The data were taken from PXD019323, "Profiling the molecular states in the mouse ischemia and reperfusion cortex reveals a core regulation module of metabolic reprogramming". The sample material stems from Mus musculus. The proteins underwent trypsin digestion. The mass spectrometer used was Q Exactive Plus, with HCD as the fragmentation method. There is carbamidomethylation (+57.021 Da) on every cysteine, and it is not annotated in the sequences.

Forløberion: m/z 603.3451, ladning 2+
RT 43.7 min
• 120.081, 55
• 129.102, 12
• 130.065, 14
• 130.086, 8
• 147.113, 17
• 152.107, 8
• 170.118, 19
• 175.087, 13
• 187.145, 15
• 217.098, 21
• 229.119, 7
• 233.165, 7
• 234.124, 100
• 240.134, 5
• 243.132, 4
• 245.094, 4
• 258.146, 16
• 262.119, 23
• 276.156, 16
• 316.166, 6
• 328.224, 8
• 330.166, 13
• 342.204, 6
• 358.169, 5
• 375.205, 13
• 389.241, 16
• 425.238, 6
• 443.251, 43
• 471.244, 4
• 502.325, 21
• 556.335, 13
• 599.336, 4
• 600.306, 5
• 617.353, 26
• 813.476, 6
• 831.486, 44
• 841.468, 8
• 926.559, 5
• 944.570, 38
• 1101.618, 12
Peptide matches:
  NFLK[+86.0368]DLLEK (prob. 0.90)
Mods: hydroxyisobutyrylation on K4 | Chemical formula: C56H92N12O17 | Calculated mass: 1204.6703 Da | Error: +4.4 ppm | Matched intensity: 79% | Backbone bonds with an ion: 7 of 8 | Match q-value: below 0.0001 | Species: Mus musculus
Peak labels:
120.081,immonium F
129.102,y1-H2O
130.086,y1-NH3
147.113,y1
229.119,int. DL
234.124,a2
243.132,int. LE
245.094,b2-NH3
258.146,y2-H2O
262.119,b2
276.156,y2
328.224,int. LK[+86.0368]
330.166,int. K[+86.0368]D
342.204,int. DLL
375.205,b3
389.241,y3
443.251,int. LK[+86.0368]D
471.244,int. DLLE
502.325,y4
556.335,int. LK[+86.0368]DL
599.336,y5-H2O
617.353,y5
813.476,y6-H2O
831.486,y6
926.559,y7-H2O
944.570,y7